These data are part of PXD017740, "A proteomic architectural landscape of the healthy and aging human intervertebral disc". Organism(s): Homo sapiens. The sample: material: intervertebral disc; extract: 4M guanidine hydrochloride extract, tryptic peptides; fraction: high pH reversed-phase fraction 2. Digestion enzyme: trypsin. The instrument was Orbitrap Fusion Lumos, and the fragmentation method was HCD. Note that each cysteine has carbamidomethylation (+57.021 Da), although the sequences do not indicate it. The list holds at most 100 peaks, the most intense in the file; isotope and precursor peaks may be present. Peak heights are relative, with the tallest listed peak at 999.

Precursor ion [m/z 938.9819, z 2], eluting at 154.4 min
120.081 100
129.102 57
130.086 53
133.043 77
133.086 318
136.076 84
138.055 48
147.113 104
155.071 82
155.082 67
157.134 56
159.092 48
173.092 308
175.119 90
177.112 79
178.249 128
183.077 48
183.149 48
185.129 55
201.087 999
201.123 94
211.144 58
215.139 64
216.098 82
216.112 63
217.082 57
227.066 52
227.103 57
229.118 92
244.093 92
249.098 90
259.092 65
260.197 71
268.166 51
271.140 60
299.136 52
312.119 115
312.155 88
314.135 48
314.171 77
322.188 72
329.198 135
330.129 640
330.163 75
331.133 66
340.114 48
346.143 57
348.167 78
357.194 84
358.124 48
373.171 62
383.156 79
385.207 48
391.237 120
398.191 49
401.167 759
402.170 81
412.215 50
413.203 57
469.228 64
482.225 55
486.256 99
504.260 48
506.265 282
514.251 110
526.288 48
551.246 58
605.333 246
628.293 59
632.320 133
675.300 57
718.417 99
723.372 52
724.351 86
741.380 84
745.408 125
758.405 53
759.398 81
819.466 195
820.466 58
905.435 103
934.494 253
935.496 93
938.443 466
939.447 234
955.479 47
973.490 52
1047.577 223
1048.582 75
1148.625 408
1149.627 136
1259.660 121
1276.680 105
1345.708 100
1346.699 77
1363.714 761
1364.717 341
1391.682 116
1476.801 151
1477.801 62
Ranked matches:
#1 AEEAISQTIDTIVDMIK, 99%
Modified residues: none | Chemical formula: C80H137N19O30S | Monoisotopic mass: 1875.9499 Da | Precursor error: -0.4 ppm | Matched intensity: 63% | Protein match: Collagen alpha-1(VI) chain (COL6A1, P12109) | Residues: 224-240 | Species: Homo sapiens | Measured neutral mass: 1875.949 Da | Specificity: one end was not made by the enzyme
Annotation: y1-H2O at 129.102; y1-NH3 at 130.086; y1 at 147.113; internal AI-CO at 157.134; a2 at 173.092; b2-H2O at 183.077; internal AI at 185.129; b2 at 201.087; internal IS at 201.123; internal TI at 215.139; internal SQ at 216.098; internal DT at 217.082; internal ID at 229.118; internal EE at 259.092; y2 at 260.197; b3-H2O at 312.119; internal EAI at 314.171; b3 at 330.129; b3 M+1 at 331.133; internal VDM at 346.143; a4 at 373.171; b4-H2O at 383.156; y3 at 391.237; b4 at 401.167; b4 M+1 at 402.170; a5 at 486.256; y4 at 506.265; b5 at 514.251; y5 at 605.333; y6 at 718.417; y7 at 819.466; y7 M+1 at 820.466; y8 at 934.494; y8 M+1 at 935.496; y9 at 1047.577; y9 M+1 at 1048.582; y10 at 1148.625; y10 M+1 at 1149.627; y11-NH3 at 1259.660; y11 at 1276.680; y12-H2O at 1345.708; y12 at 1363.714; y12 M+1 at 1364.717; y13 at 1476.801; y13 M+1 at 1477.801